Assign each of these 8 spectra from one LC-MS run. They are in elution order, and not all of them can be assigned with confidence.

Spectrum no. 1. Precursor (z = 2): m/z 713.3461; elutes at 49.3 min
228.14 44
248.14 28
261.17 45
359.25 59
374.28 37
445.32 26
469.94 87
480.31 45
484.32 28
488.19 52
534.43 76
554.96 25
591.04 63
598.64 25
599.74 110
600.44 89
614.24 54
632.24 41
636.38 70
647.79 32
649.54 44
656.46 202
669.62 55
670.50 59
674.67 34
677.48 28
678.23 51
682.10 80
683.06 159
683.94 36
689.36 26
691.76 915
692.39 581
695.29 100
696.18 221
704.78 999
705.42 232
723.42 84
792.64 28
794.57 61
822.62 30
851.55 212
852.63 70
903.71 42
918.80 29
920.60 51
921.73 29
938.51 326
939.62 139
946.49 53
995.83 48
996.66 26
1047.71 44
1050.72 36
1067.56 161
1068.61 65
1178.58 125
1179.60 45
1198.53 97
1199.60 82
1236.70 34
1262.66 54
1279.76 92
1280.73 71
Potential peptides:
- [Carbamyl]-AIMESGASRTMTK: 0.90
Intensity explained: 55% | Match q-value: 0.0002 | Source protein: Para-nitrobenzyl esterase (pnbA, P37967) | Position in protein: 211-223 | Measured neutral mass: 1424.678 Da
Fragment matches:
228.14 44 b_2
248.14 28 y_2
261.17 45 unknown
359.25 59 b_3
374.28 37 unknown
445.32 26 unknown
469.94 87 y_9++
480.31 45 y_4
484.32 28 unknown
488.19 52 b_4
534.43 76 y_10++
554.96 25 unknown
591.04 63 unknown
598.64 25 unknown
599.74 110 y_11++
600.44 89 unknown
614.24 54 b_6-H2O
632.24 41 b_6
636.38 70 y_5
647.79 32 unknown
649.54 44 unknown
656.46 202 y_12++
669.62 55 unknown
670.50 59 unknown
674.67 34 unknown
677.48 28 unknown
678.23 51 unknown
682.10 80 unknown
683.06 159 unknown
683.94 36 unknown
689.36 26 unknown
691.76 915 unknown
692.39 581 unknown
695.29 100 unknown
696.18 221 unknown
704.78 999 precursor-H2O++
705.42 232 y_6-H2O
723.42 84 y_6
792.64 28 unknown
794.57 61 y_7
822.62 30 unknown
851.55 212 y_8
852.63 70 y_8 13C
903.71 42 unknown
918.80 29 unknown
920.60 51 unknown
921.73 29 unknown
938.51 326 y_9
939.62 139 y_9 13C
946.49 53 b_9
995.83 48 unknown
996.66 26 unknown
1047.71 44 unknown
1050.72 36 unknown
1067.56 161 y_10
1068.61 65 y_10 13C
1178.58 125 b_11
1179.60 45 b_11 13C
1198.53 97 y_11
1199.60 82 y_11 13C
1236.70 34 unknown
1262.66 54 b_12-NH3
1279.76 92 b_12
1280.73 71 b_12 13C

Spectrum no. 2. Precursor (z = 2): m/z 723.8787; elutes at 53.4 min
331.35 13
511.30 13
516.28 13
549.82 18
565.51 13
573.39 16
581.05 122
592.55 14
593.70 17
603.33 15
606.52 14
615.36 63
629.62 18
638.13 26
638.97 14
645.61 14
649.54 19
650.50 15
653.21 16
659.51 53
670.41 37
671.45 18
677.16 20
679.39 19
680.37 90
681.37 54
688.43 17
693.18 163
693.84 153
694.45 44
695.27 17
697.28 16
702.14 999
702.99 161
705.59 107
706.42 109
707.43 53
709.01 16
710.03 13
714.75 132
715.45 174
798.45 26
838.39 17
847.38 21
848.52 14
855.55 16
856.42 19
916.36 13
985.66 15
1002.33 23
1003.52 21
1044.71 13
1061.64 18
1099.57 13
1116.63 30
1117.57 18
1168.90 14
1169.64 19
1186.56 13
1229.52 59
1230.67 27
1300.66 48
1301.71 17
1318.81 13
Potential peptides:
- [Carbamyl]-QDVQRQGFNLAK: 0.80
- none of these: 0.20
Measured neutral mass: 1445.743 Da
Fragment matches:
331.35 13 unknown
511.30 13 unknown
516.28 13 unknown
549.82 18 unknown
565.51 13 unknown
573.39 16 unknown
581.05 122 y_10++
592.55 14 unknown
593.70 17 unknown
603.33 15 unknown
606.52 14 unknown
615.36 63 b_10++
629.62 18 unknown
638.13 26 unknown
638.97 14 unknown
645.61 14 unknown
649.54 19 unknown
650.50 15 unknown
653.21 16 unknown
659.51 53 unknown
670.41 37 b_5
671.45 18 b_5 13C
677.16 20 unknown
679.39 19 unknown
680.37 90 unknown
681.37 54 unknown
688.43 17 unknown
693.18 163 unknown
693.84 153 unknown
694.45 44 unknown
695.27 17 unknown
697.28 16 unknown
702.14 999 unknown
702.99 161 unknown
705.59 107 unknown
706.42 109 unknown
707.43 53 unknown
709.01 16 unknown
710.03 13 unknown
714.75 132 precursor-H2O++
715.45 174 unknown
798.45 26 b_6
838.39 17 unknown
847.38 21 unknown
848.52 14 unknown
855.55 16 unknown
856.42 19 unknown
916.36 13 unknown
985.66 15 unknown
1002.33 23 b_8
1003.52 21 unknown
1044.71 13 unknown
1061.64 18 unknown
1099.57 13 unknown
1116.63 30 b_9
1117.57 18 b_9 13C
1168.90 14 unknown
1169.64 19 unknown
1186.56 13 unknown
1229.52 59 b_10
1230.67 27 b_10 13C
1300.66 48 b_11
1301.71 17 b_11 13C
1318.81 13 unknown

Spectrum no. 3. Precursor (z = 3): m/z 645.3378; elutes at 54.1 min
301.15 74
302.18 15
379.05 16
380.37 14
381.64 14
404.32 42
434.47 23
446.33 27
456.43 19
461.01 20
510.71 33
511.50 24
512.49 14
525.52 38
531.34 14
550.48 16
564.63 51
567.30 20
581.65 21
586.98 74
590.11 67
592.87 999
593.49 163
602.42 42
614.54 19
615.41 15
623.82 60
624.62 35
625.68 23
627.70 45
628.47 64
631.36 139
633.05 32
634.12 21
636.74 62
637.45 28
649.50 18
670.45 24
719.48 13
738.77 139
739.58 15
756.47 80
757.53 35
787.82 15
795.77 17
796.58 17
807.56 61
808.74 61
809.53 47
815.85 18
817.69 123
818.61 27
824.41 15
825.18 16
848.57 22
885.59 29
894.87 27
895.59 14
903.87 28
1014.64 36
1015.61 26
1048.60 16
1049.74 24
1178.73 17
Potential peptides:
- [Carbamyl]-DIRIEHIEEPKTEPGK: 0.75
- none of these: 0.25
Measured neutral mass: 1932.992 Da
Fragment matches:
301.15 74 y_3
302.18 15 unknown
379.05 16 unknown
380.37 14 unknown
381.64 14 unknown
404.32 42 b_6++
434.47 23 unknown
446.33 27 unknown
456.43 19 unknown
461.01 20 b_7++
510.71 33 unknown
511.50 24 unknown
512.49 14 unknown
525.52 38 b_8++
531.34 14 unknown
550.48 16 unknown
564.63 51 y_10++
567.30 20 unknown
581.65 21 unknown
586.98 74 unknown
590.11 67 b_9++
592.87 999 y_15+++
593.49 163 unknown
602.42 42 unknown
614.54 19 unknown
615.41 15 unknown
623.82 60 unknown
624.62 35 unknown
625.68 23 unknown
627.70 45 unknown
628.47 64 unknown
631.36 139 unknown
633.05 32 y_11++
634.12 21 unknown
636.74 62 unknown
637.45 28 unknown
649.50 18 unknown
670.45 24 b_5
719.48 13 unknown
738.77 139 unknown
739.58 15 unknown
756.47 80 y_7
757.53 35 y_7 13C
787.82 15 unknown
795.77 17 unknown
796.58 17 unknown
807.56 61 b_6
808.74 61 unknown
809.53 47 unknown
815.85 18 unknown
817.69 123 b_13++
818.61 27 unknown
824.41 15 unknown
825.18 16 unknown
848.57 22 unknown
885.59 29 unknown
894.87 27 unknown
895.59 14 unknown
903.87 28 unknown
1014.64 36 y_9
1015.61 26 y_9 13C
1048.60 16 unknown
1049.74 24 b_8
1178.73 17 unknown

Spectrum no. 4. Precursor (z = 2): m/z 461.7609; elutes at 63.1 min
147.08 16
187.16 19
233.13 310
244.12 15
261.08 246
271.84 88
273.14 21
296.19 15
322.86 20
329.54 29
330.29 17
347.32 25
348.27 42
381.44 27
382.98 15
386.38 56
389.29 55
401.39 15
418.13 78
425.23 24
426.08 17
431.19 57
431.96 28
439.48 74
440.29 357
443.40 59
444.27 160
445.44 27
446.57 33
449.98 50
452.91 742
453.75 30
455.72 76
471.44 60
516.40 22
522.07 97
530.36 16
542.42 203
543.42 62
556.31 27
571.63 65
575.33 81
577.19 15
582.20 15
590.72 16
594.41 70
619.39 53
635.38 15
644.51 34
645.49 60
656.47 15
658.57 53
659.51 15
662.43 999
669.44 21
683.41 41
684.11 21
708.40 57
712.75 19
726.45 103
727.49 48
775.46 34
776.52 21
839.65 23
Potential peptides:
- FLSWAK[Carbamyl]K: 0.90
Intensity explained: 49% | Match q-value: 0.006 | Measured neutral mass: 921.507 Da
Fragment matches:
147.08 16 unknown
187.16 19 unknown
233.13 310 a_2
244.12 15 unknown
261.08 246 b_2
271.84 88 unknown
273.14 21 unknown
296.19 15 unknown
322.86 20 unknown
329.54 29 unknown
330.29 17 unknown
347.32 25 unknown
348.27 42 b_3
381.44 27 unknown
382.98 15 unknown
386.38 56 unknown
389.29 55 y_3
401.39 15 unknown
418.13 78 unknown
425.23 24 unknown
426.08 17 unknown
431.19 57 unknown
431.96 28 unknown
439.48 74 unknown
440.29 357 unknown
443.40 59 unknown
444.27 160 unknown
445.44 27 unknown
446.57 33 unknown
449.98 50 unknown
452.91 742 precursor-H2O++
453.75 30 unknown
455.72 76 unknown
471.44 60 unknown
516.40 22 b_4-H2O
522.07 97 unknown
530.36 16 unknown
542.42 203 unknown
543.42 62 unknown
556.31 27 unknown
571.63 65 unknown
575.33 81 y_4
577.19 15 unknown
582.20 15 unknown
590.72 16 unknown
594.41 70 unknown
619.39 53 unknown
635.38 15 unknown
644.51 34 y_5-H2O
645.49 60 unknown
656.47 15 unknown
658.57 53 unknown
659.51 15 unknown
662.43 999 y_5
669.44 21 unknown
683.41 41 unknown
684.11 21 unknown
708.40 57 unknown
712.75 19 unknown
726.45 103 unknown
727.49 48 unknown
775.46 34 y_6
776.52 21 unknown
839.65 23 unknown

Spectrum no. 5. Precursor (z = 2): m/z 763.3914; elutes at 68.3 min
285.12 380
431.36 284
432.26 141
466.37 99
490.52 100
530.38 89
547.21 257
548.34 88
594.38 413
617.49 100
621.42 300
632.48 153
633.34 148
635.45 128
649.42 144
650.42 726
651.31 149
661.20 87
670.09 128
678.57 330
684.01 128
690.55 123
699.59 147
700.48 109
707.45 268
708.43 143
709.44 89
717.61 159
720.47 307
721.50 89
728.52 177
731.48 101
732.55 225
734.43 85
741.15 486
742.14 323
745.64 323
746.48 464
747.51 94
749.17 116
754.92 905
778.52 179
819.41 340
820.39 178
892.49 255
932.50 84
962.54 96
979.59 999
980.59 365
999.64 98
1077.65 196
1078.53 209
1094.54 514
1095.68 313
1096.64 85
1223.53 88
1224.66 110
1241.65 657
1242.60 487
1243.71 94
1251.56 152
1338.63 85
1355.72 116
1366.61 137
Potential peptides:
- [Carbamidomethyl]-LNFDSNALYRQK: 0.85
- none of these: 0.15
Intensity explained: 53% | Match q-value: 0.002 | Source protein: Succinate--CoA ligase [ADP-forming] subunit beta (sucC, P80886) | Position in protein: 216-227 | Measured neutral mass: 1524.768 Da
Fragment matches:
285.12 380 b_2
431.36 284 y_3
432.26 141 b_3
466.37 99 unknown
490.52 100 y_8++
530.38 89 unknown
547.21 257 b_4
548.34 88 b_4 13C
594.38 413 y_4
617.49 100 unknown
621.42 300 y_10++
632.48 153 unknown
633.34 148 unknown
635.45 128 unknown
649.42 144 unknown
650.42 726 unknown
651.31 149 unknown
661.20 87 unknown
670.09 128 unknown
678.57 330 y_11++
684.01 128 unknown
690.55 123 b_11++ or y_5-NH3
699.59 147 unknown
700.48 109 unknown
707.45 268 y_5
708.43 143 y_5 13C
709.44 89 unknown
717.61 159 unknown
720.47 307 unknown
721.50 89 unknown
728.52 177 unknown
731.48 101 unknown
732.55 225 unknown
734.43 85 unknown
741.15 486 unknown
742.14 323 unknown
745.64 323 unknown
746.48 464 unknown
747.51 94 unknown
749.17 116 unknown
754.92 905 unknown
778.52 179 y_6
819.41 340 b_7
820.39 178 b_7 13C
892.49 255 y_7
932.50 84 b_8
962.54 96 y_8-NH3
979.59 999 y_8
980.59 365 y_8 13C
999.64 98 unknown
1077.65 196 unknown
1078.53 209 b_9-NH3
1094.54 514 y_9
1095.68 313 y_9 13C
1096.64 85 unknown
1223.53 88 unknown
1224.66 110 y_10-NH3
1241.65 657 y_10
1242.60 487 y_10 13C
1243.71 94 unknown
1251.56 152 b_10
1338.63 85 y_11-NH3
1355.72 116 y_11
1366.61 137 unknown

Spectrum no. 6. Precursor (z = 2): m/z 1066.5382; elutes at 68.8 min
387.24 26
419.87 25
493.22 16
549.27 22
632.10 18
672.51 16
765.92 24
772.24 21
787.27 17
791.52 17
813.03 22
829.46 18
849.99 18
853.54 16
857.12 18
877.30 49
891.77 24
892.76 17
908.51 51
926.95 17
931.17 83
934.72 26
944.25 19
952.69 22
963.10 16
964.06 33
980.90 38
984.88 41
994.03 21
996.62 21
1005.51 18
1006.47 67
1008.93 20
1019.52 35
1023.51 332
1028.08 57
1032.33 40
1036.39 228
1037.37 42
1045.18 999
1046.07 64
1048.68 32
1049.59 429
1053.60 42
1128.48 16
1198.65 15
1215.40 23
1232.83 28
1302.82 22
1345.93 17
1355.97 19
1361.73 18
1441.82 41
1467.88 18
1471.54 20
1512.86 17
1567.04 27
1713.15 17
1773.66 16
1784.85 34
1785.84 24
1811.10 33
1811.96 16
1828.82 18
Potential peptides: no reliable match
Measured neutral mass: 2131.062 Da

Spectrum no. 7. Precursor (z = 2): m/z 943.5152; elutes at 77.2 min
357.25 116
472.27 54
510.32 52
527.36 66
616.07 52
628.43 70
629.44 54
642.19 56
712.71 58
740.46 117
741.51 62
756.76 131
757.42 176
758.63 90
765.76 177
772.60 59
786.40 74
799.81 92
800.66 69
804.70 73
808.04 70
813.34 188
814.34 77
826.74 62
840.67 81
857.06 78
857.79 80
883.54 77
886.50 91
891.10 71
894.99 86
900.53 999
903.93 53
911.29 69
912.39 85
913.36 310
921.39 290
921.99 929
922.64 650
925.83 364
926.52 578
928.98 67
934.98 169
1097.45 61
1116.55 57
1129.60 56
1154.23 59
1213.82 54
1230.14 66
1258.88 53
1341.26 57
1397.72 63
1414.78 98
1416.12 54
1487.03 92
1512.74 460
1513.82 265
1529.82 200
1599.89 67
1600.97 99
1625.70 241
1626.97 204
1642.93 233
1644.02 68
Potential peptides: unidentified
Measured neutral mass: 1885.016 Da

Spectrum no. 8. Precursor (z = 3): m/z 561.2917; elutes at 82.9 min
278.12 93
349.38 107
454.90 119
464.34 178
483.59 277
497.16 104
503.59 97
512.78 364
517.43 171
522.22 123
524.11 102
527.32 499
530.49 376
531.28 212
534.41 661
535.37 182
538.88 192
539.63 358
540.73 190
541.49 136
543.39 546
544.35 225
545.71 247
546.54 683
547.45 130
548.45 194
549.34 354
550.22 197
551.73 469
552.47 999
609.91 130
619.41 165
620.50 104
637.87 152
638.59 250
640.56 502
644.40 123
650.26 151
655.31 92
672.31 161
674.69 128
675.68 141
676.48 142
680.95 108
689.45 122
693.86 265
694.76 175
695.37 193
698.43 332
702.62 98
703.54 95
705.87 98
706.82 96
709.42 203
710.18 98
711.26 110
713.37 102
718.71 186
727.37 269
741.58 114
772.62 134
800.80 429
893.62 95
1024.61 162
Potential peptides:
- [Carbamyl]-RTILIGGTEYAGEMK: 0.85
- none of these: 0.15
Intensity explained: 15% | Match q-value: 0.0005 | Source protein: Phosphoenolpyruvate carboxykinase (ATP) (pckA, P54418) | Position in protein: 183-197 | Measured neutral mass: 1680.853 Da
Fragment matches:
278.12 93 y_2
349.38 107 b_6++
454.90 119 unknown
464.34 178 y_4
483.59 277 unknown
497.16 104 unknown
503.59 97 unknown
512.78 364 unknown
517.43 171 unknown
522.22 123 unknown
524.11 102 unknown
527.32 499 b_4
530.49 376 unknown
531.28 212 unknown
534.41 661 unknown
535.37 182 unknown
538.88 192 unknown
539.63 358 unknown
540.73 190 unknown
541.49 136 unknown
543.39 546 unknown
544.35 225 unknown
545.71 247 unknown
546.54 683 unknown
547.45 130 unknown
548.45 194 unknown
549.34 354 unknown
550.22 197 unknown
551.73 469 unknown
552.47 999 unknown
609.91 130 b_11++
619.41 165 unknown
620.50 104 unknown
637.87 152 unknown
638.59 250 b_12++
640.56 502 b_5
644.40 123 unknown
650.26 151 unknown
655.31 92 unknown
672.31 161 unknown
674.69 128 unknown
675.68 141 unknown
676.48 142 unknown
680.95 108 unknown
689.45 122 unknown
693.86 265 unknown
694.76 175 unknown
695.37 193 unknown
698.43 332 y_6
702.62 98 unknown
703.54 95 unknown
705.87 98 unknown
706.82 96 unknown
709.42 203 unknown
710.18 98 unknown
711.26 110 unknown
713.37 102 unknown
718.71 186 unknown
727.37 269 unknown
741.58 114 unknown
772.62 134 unknown
800.80 429 unknown
893.62 95 unknown
1024.61 162 unknown

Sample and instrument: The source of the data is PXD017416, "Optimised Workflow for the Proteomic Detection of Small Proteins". The sample analysed here came from Bacillus subtilis subsp. subtilis str. 168. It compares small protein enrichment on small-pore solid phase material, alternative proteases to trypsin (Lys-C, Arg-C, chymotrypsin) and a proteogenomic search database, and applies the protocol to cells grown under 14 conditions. Sample details: strain: 168 trp+; material: cells; extract: Lys-C digest; method: LTQ Orbitrap Elite, CID. The peptides result from digestion with trypsin. For these spectra the fragmentation method was CID. The fragment scans are low resolution (about ±0.5 m/z).